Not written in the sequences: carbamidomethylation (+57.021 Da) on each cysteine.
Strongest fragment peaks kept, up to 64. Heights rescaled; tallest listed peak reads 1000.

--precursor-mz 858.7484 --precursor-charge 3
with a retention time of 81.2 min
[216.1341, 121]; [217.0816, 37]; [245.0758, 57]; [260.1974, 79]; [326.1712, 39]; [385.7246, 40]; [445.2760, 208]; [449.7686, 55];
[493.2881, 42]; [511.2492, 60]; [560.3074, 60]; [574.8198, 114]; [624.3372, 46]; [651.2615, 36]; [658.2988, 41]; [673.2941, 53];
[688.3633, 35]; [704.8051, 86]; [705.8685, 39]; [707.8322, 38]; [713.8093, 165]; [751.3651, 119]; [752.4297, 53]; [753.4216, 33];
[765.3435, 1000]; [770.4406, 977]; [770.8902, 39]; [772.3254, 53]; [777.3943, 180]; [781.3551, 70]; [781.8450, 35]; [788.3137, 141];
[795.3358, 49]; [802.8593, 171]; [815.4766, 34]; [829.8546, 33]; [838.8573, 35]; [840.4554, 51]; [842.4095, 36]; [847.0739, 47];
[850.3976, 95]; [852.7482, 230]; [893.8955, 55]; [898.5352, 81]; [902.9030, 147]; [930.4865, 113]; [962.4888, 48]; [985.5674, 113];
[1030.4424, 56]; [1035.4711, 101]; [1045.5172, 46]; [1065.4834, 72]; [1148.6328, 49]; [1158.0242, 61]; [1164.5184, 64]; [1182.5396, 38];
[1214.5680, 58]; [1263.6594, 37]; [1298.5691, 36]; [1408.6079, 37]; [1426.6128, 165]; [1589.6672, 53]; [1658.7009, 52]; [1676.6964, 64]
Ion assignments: 260.1974 y(2), 445.2760 y(4), 560.3074 y(5), 770.4406 y(7), 385.7246 y(7)++, 898.5352 y(8), 449.7686 y(8)++, 985.5674 y(9), 493.2881 y(9)++, 1148.6328 y(10), 574.8198 y(10)++, 1263.6594 y(11), 705.8685 y(12)++, 962.4888 y(16)++, 777.3943 y(19)+++, 245.0758 b(2), 651.2615 b(5), 1035.4711 b(8), 1164.5184 b(9), 1426.6128 b(11), 713.8093 b(11)++, 1589.6672 b(12), 795.3358 b(12)++, 1676.6964 b(13), 838.8573 b(13)++, 902.9030 b(14)++, 1065.4834 b(17)++, 1158.0242 b(19)++, 1214.5680 b(20)++, 752.4297 y(7)-H2O, 753.4216 y(7)-NH3, 1408.6079 b(11)-H2O, 704.8051 b(11)-H2O++, 1658.7009 b(13)-H2O, 829.8546 b(13)-H2O++, 893.8955 b(14)-H2O++, 217.0816 a(2), 852.7482 precursor-H2O+++, 216.1341 int SK, 326.1712 int PLD, 511.2492 int PLDGQ, 624.3372 int PLDGQI
Best hit: EDYKDRIDEFDYSKPLDGQIK
Match probability: 99%
Close rivals: none found
PTMs: none
Molecular formula: C114H172N28O40
Monoisotopic mass: 2573.2286 Da
Precursor mass error: -2.0 ppm
Intensity explained: 64%
Protein match: succinate dehydrogenase (NEMVEDRAFT_v1g113343, A7SCJ3)
Residues: 576-596
Precursor neutral mass: 2573.223 Da
Residues whose order the peaks leave open: E1-D2, Y3-D5, R6-D8, P15-L16, G18-Q19

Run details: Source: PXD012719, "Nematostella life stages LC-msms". Sample from Nematostella vectensis. The digesting enzyme was trypsin. Fragment spectra were generated by HCD and measured on Q Exactive.